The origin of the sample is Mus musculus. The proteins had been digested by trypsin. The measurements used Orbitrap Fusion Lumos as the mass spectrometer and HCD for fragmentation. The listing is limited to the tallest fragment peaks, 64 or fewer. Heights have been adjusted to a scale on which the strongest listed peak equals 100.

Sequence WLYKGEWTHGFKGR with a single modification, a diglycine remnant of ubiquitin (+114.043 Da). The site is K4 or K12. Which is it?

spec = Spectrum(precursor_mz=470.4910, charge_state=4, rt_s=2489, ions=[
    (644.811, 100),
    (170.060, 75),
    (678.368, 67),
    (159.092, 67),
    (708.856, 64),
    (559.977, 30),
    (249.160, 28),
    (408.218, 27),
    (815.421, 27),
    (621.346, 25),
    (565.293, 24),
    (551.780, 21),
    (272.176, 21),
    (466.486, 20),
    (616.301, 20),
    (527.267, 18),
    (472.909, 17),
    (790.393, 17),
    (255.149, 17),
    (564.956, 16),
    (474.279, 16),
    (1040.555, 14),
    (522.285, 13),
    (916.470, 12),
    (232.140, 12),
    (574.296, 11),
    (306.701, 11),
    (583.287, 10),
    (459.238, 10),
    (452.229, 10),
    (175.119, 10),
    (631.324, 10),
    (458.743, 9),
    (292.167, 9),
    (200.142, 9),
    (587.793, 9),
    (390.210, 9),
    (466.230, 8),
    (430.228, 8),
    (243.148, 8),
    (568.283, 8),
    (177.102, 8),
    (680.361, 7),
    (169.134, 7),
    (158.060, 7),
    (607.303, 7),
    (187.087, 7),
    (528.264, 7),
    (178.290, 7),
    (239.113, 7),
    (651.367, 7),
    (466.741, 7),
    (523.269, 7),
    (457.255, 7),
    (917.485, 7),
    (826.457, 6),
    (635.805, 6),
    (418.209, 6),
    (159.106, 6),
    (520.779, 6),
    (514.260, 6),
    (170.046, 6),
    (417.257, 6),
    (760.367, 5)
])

Checked against y6^2 at 408.218, y10^2 at 644.811 and y5 at 678.368: K12 fits, no fit for K4. It is on K12, making the peptide WLYKGEWTHGFK[GG]GR.

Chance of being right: 0.99
Peak labels: imm. W (159.09); y1 (175.12); y2 (232.14); TH internal (239.11); a2 (272.18); YK internal (292.17); y6^2 (408.22); y3-17 (457.26); y7^2 (458.74); p-17^4 (466.23); y11^3 (472.91); y3 (474.28); y12^3 (527.27); y8^2 (551.78); y13^3 (564.96); y13^3 isotope (565.29); b4-17 (574.30); y9-18^2 (607.30); y9^2 (616.30); y4 (621.35); b5-17 (631.32); y10-18^2 (635.81); y10^2 (644.81); y5 (678.37); y11^2 (708.86); b6-17 (760.37); y12^2 (790.39); y6 (815.42); y7 (916.47)